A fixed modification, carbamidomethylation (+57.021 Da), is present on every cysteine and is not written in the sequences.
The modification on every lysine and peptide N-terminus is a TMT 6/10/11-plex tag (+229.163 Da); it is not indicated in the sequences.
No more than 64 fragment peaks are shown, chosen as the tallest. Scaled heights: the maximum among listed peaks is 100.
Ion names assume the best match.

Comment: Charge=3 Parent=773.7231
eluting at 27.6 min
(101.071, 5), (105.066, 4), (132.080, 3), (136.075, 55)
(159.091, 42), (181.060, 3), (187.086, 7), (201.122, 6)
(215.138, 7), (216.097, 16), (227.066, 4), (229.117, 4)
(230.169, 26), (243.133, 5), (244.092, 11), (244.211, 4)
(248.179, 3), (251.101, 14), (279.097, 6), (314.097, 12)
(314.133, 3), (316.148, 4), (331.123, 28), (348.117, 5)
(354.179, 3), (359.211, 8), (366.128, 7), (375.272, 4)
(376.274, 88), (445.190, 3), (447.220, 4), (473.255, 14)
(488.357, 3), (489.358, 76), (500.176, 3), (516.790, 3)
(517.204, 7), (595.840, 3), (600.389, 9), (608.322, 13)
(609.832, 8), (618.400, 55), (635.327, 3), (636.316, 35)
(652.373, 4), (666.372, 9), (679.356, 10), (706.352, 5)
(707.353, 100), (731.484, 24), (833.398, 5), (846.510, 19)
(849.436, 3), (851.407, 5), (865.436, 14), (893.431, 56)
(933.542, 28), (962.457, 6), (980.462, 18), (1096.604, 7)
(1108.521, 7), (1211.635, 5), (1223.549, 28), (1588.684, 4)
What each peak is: y1 +K 376.274; y2 +I 489.358; y3 +E 618.400; y4 +L 731.484; y5 +D 846.510; y6 +S 933.542; y7 +Y 1096.604; y8 +D 1211.635; b1 +E 359.211; b2 +N 473.255; b3 +Y 636.316; b4 +A 707.353; b5 +W 893.431; b6 +S 980.462; b7 +Q 1108.521; b8 +D 1223.549; y3-H2O 600.389; b6-H2O 962.457; a3 608.322; a4 679.356; a5 865.436; internal DL-CO 201.122; internal LE-CO 215.138; internal SQ 216.097; internal DL 229.117; internal LE 243.133; internal QD 244.092; internal YS 251.101; internal DY 279.097; internal SDL 316.148; internal SQD 331.123; internal DYS-H2O 348.117; internal DYS 366.128; internal SDLE 445.190; internal WSQD 517.204; imm. Q 101.071; imm. Y 136.075; imm. W 159.091; tag ion 230.169
Candidate: ENYAWSQDYSDLEIK [high]
Elemental formula: C99[13C]8H157N21[15N]2O34
Calculated mass: 2318.1472 Da
Error: +0.1 ppm
Explained intensity: 89%
Source protein: NudC domain-containing protein 3 (NUDCD3, A0A8V0Z8F9)
Protein's organism: Gallus gallus
Order taken from the database: none

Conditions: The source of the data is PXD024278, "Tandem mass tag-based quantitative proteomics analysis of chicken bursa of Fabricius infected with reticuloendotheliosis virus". The sample is from Gallus gallus. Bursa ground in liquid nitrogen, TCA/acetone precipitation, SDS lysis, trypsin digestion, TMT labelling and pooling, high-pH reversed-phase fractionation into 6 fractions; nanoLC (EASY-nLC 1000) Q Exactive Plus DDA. Sample conditions: strain: specific-pathogen-free chicken; material: bursa of Fabricius; fraction: 5. Cleaved with trypsin. The measurements used Q Exactive Plus as the mass spectrometer and HCD for fragmentation.